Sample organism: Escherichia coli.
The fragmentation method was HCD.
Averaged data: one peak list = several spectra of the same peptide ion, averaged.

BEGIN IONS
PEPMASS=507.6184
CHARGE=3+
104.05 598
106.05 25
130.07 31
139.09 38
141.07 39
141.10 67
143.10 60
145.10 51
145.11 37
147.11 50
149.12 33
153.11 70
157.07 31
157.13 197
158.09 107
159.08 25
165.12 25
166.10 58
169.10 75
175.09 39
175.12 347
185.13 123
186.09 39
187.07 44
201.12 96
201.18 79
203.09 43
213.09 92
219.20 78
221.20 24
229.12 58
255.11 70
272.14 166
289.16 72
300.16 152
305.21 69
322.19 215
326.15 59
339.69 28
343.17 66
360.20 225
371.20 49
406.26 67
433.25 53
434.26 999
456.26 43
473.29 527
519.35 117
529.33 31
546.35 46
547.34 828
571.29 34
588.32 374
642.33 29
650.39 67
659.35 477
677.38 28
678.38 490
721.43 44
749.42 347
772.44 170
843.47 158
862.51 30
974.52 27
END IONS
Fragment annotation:
434.26: b(1)+
547.34: b(2)+
104.05: M immonium
473.29: y(4)+
678.38: b(3)+
659.35: y(6)+
588.32: y(5)+
749.42: b(4)+
175.12: y(1)+
360.20: y(3)+
157.13: int. AL-CO
772.44: y(7)+
272.14: y(2)-NH3+
843.47: y(8)+
300.16: int. LAD
185.13: int. AL
519.35: a(2)+
158.09: y(1)-NH3+
201.12: int. DL-CO
289.16: y(2)+
305.21: tag ion
650.39: a(3)+
406.26: a(1)+
343.17: y(3)-NH3+
229.12: int. DL
371.20: int. ALAD
721.43: a(4)+
187.07: int. AD
203.09: int. MA
456.26: y(4)-NH3+
186.09: int. AN
175.09: int. MA-CO
571.29: y(5)-NH3+
529.33: b(2)-H2O+
862.51: b(5)+
642.33: y(6)-NH3+
974.52: y(9)+
159.08: int. AD-CO
Candidate: [iTRAQ8plex]-EIMALADLANR
Reliability: confident
Molecular formula: C58[13C]7H113N18[15N]O20S; Calculated monoisotopic mass: 1519.8335 Da; Share of listed intensity explained: 83%; Backbone bonds with an ion: 10 of 10; Protein: Methionine--tRNA ligase (metG, P00959)